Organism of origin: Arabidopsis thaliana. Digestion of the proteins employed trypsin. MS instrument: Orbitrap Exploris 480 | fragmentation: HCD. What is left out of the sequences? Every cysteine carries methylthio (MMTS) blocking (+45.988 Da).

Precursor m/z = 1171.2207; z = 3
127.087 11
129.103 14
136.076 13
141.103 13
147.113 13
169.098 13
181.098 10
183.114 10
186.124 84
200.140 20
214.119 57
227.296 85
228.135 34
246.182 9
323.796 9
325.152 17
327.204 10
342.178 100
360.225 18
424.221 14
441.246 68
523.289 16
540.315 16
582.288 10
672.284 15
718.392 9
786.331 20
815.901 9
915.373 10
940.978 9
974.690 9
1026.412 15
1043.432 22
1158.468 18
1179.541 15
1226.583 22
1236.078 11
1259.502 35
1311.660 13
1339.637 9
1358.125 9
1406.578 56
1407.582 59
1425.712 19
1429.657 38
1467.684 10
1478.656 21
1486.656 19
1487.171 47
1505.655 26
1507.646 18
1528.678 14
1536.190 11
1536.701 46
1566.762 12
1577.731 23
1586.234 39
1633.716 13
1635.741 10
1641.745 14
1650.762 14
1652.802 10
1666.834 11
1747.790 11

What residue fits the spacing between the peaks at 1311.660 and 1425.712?
For a gap of 114.052, the match is asparagine (N), with residue mass 114.043.

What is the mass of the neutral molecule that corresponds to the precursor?
3510.640 Da. Working: subtract the proton mass 1.00728 from the m/z, then multiply by 3.

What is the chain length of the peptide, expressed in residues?
It has 30 residues.

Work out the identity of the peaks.
342.178  b(3)
186.124  a(2)
441.246  b(4)
1407.582  y(11) 13C
214.119  b(2)
1406.578  y(11)
1259.502  y(10)
228.135  VQ internal
1505.655  y(12)
1226.583  b(22)-NH3^2
1043.432  y(8)
786.331  y(6)
200.140  VQ-CO internal
1425.712  b(13)
1486.656  y(25)^2
1158.468  y(9)
360.225  y(3)
325.152  b(3)-NH3
523.289  y(4)
540.315  b(5)
672.284  y(5)
1026.412  y(8)-NH3
129.103  y(1)-H2O
424.221  b(4)-NH3
1633.716  y(13)
147.113  y(1)
1311.660  b(12)
136.076  Y immonium
1536.190  y(26)^2
915.373  y(7)
327.204  VQV internal
582.288  PENLQ internal
246.182  y(2)

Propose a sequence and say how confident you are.
NVQVVDGSNELRNPENLQVFTDQENCYNVK (90%)

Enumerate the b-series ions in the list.
b2, b3, b4, b5, b12 and b13.